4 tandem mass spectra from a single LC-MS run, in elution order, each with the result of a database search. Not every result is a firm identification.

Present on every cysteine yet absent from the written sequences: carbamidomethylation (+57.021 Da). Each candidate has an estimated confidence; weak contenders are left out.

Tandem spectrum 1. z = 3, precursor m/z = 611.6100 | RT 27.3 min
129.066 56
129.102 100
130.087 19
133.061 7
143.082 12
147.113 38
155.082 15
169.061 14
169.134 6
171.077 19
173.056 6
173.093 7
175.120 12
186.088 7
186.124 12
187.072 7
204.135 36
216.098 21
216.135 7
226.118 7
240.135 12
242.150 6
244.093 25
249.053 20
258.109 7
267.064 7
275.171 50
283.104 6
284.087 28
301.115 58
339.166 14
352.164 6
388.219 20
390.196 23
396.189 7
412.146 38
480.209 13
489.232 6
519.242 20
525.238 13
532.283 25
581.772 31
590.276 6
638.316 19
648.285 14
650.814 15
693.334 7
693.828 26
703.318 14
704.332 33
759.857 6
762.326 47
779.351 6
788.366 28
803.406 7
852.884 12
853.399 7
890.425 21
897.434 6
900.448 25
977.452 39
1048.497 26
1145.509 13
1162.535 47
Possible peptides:
#1 GAEGDQINASKNEEDAGK (0.90)
Modified residues: none
Precursor error: -5.6 ppm
Bonds covered: 15 of 17
Explained peaks: 129.102 = y1-18; 301.115 = internal-GDQ; 129.066 = b2; 275.171 = y3; 762.326 = y7; 1162.535 = y11; 977.452 = y9; 147.113 = y1; 412.146 = b5-18; 204.135 = y2; 581.772 = y11^2+; 788.366 = y15^2+; 693.828 = y13-17^2+; 1048.497 = y10; 244.093 = internal-DQ; 390.196 = y4; 216.098 = internal-DQ-28; 890.425 = y8; 519.242 = y5; 130.087 = y1-17; 638.316 = y12^2+; 648.285 = y6; 169.061 = internal-EG-18; 1145.509 = y11-17; 186.124 = y2-18; 852.884 = y16^2+; 187.072 = internal-EG; 693.334 = y13-18^2+; 186.088 = internal-NA; 216.135 = internal-SK; 258.109 = b3; 242.150 = internal-QI; 759.857 = y14^2+; 173.056 = internal-GD; 489.232 = y9^2+

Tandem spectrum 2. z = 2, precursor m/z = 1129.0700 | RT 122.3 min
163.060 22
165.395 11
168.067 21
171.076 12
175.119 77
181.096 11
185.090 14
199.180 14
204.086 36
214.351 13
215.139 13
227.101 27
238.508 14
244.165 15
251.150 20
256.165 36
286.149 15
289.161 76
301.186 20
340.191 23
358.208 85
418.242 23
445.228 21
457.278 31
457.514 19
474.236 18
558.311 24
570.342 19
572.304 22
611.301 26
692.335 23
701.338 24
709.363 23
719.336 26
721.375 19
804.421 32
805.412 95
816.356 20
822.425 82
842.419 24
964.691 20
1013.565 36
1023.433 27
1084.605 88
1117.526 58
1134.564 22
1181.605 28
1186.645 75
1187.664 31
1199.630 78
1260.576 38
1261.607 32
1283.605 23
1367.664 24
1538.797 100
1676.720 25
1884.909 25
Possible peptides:
#1 AAIYGNEPEIGEALKEDVGPGK (0.90)
Modified residues: none
Precursor error: -0.9 ppm
Bonds covered: 10 of 21
Explained peaks: 1538.797 = y15; 358.208 = y4; 1199.630 = y12; 1013.565 = y10; 256.165 = b3; 457.278 = y5; 1181.605 = y12-18; 719.336 = b7; 701.338 = y7; 572.304 = y6; 301.186 = y3; 721.375 = y14^2+

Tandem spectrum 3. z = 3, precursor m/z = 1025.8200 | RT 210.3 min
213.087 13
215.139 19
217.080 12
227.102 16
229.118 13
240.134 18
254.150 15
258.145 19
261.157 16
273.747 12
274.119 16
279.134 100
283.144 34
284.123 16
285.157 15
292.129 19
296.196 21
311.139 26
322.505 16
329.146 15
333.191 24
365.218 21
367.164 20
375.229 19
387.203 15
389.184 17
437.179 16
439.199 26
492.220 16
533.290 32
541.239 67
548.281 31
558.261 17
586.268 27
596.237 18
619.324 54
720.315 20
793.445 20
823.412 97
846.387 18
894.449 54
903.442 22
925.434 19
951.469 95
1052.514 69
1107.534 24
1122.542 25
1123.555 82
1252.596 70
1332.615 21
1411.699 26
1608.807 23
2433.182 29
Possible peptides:
#1 GNFN[Deamidated]GLEGDDFKTASGLVEATGAGFANTWK (0.60)
#2 GN[Deamidated]FNGLEGDDFKTASGLVEATGAGFANTWK (0.15)
#3 GNFNGLEGDDFKTASGLVEATGAGFANTWK via the M+1 peak (0.15)
Explained peaks under the best match: 823.412 = y7; 951.469 = y9; 1123.555 = y11; 1252.596 = y12; 1052.514 = y10; 894.449 = y8; 619.324 = y5; 548.281 = y4; 586.268 = b6-18; 333.191 = y2; 1608.807 = y16; 258.145 = internal-SGL; 240.134 = internal-SGL-18

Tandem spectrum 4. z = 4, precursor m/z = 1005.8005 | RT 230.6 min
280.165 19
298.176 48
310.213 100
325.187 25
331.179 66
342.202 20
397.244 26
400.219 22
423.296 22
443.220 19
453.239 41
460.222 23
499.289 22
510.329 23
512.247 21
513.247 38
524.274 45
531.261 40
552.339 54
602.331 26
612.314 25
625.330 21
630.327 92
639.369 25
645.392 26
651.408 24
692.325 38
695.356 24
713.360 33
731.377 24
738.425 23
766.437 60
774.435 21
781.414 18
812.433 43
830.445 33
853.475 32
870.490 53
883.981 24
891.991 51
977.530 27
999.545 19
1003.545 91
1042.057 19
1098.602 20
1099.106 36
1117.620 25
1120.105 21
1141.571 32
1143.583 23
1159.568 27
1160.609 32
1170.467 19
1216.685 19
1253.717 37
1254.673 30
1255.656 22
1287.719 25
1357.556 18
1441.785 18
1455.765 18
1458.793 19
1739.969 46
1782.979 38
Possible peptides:
#1 MGGITAVTVNQSLLSPLVLEVDPNIQ[Deamidated]AVRTQEKEQIK (0.70)
#2 MGGITAVTVNQSLLSPLVLEVDPNIQAVRTQ[Deamidated]EKEQIK (0.10)
#3 MGGITAVTVNQSLLSPLVLEVDPN[Deamidated]IQAVRTQEKEQIK (0.05)
Positional isomers that this scan does not fully resolve.
Explained peaks under the best match: 310.213 = internal-PLV; 630.327 = b7; 1003.545 = y8; 552.339 = internal-PLVLE; 891.991 = y15^2+; 298.176 = internal-LSP; 812.433 = b9-18; 531.261 = b6; 513.247 = b6-18; 1782.979 = y15; 713.360 = b8-18; 830.445 = b9; 1141.571 = b12-18; 1159.568 = b12; 645.392 = y5; 602.331 = a7; 397.244 = internal-SPLV; 612.314 = b7-18; 325.187 = internal-PNI; 731.377 = b8; 651.408 = internal-PLVLEV; 460.222 = b5; 499.289 = y4-18; 423.296 = internal-PLVL; 1120.105 = y19^2+; 774.435 = y6; 342.202 = internal-VLE; 280.165 = internal-LSP-18; 1458.793 = y12; 1455.765 = b15-17

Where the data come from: Source organism: Homo sapiens. Sample conditions: material: colon mucosa biopsy (sigmoid); clinical group: ulcerative colitis (non-inflamed tissue); method: nanoLC C18, Q Exactive Plus, positive DDA, label-free. Fragmentation by HCD.